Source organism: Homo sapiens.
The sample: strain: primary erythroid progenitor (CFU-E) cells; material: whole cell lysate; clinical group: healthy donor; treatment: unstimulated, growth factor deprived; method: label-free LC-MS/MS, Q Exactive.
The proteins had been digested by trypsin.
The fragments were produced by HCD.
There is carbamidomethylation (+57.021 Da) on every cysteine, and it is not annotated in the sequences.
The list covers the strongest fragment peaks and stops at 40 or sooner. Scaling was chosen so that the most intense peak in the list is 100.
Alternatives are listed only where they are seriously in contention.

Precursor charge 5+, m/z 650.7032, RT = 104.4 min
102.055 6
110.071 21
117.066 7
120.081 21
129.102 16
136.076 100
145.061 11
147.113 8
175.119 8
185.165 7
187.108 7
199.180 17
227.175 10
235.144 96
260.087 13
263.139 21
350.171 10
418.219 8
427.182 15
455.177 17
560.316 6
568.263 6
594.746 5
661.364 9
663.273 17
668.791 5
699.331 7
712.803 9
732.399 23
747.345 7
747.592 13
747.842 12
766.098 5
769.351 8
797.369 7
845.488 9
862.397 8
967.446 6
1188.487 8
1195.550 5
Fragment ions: 175.119 y1+ +R, 418.219 y3+ +WG, 699.331 y6+ +SGH, 1188.487 y10+, 594.746 y10++, 663.273 y11++ +H, 712.803 y12++ +V, 769.351 y13++ +I, 1195.550 y22++, 797.369 y22+++, 263.139 b2+ +YV, 350.171 b3+ +S, 235.144 a2+, 117.066 SG-CO internal, 145.061 SG internal, 187.108 VS internal, 199.180 LI-CO internal, 227.175 LI internal, 260.087 SGD internal, 102.055 immonium E, 110.071 immonium H, 136.076 immonium Y
Match: YVSGDVTHPQAGAEDALIVHCVDDSGHWGR with an M+1 precursor - 0.90
Theoretical neutral mass: 3247.4741 Da
Source protein: Chromodomain-helicase-DNA-binding protein 1-like (CHD1L, Q86WJ1)
Residues: 719-748
Neutral mass: 3248.480 Da (M+1 peak)
Order not shown by the fragments: Y1-V2, G4-H8, P9-L17, C21-D24, S25-H27, W28-G29